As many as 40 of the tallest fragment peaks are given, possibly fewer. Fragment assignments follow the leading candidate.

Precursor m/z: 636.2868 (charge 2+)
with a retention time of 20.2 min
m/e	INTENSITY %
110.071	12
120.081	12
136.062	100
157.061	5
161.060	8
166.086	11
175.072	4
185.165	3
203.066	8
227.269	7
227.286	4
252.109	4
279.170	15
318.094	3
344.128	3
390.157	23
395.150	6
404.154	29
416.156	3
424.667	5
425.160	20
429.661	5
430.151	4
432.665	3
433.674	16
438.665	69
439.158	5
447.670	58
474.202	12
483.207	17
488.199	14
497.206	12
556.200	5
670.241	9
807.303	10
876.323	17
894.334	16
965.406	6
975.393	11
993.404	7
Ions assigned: 110.071 -> H immonium; 120.081 -> F immonium; 166.086 -> y1; 175.072 -> a2; 203.066 -> b2; 252.109 -> internal-HN; 279.170 -> y2; 318.094 -> b3; 395.150 -> b7-18^2+; 404.154 -> b7^2+; 438.665 -> b8-18^2+; 439.158 -> b8-17^2+; 447.670 -> b8^2+; 488.199 -> b9-18^2+; 497.206 -> b9^2+; 556.200 -> b5; 670.241 -> b6; 807.303 -> b7; 876.323 -> b8-18; 894.334 -> b8; 965.406 -> a9; 975.393 -> b9-18; 993.404 -> b9
Proposed sequence: SDDTHNHSVLF
Assignment confidence: confident
Chemical formula: C54H78N16O20
Calculated monoisotopic mass: 1270.5578 Da
Precursor mass error: +1.0 ppm
Intensity explained: 59%
Backbone bonds with an ion: 8 of 10
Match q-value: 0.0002
Order not shown by the fragments: S1-D2, T4-H5

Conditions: Digest: trypsin. The method of fragmentation was HCD.